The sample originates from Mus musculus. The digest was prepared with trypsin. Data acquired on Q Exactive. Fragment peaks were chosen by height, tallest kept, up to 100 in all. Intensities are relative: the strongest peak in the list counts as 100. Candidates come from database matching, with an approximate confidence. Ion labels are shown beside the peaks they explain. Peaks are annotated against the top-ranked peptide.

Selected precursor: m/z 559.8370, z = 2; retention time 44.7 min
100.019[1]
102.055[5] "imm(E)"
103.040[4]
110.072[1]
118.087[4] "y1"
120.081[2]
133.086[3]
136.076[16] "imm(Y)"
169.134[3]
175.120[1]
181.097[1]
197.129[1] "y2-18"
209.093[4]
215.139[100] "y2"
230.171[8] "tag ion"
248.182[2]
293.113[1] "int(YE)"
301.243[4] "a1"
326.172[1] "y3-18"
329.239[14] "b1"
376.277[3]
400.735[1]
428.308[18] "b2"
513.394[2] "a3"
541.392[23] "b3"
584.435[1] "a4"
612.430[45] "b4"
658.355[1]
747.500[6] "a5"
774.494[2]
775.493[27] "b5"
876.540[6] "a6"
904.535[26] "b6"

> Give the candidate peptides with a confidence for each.
- [TMT6plex]-VVLAYEPV (99%)

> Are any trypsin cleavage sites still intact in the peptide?
No site was missed.

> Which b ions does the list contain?
b1, b2, b3, b4, b5 and b6.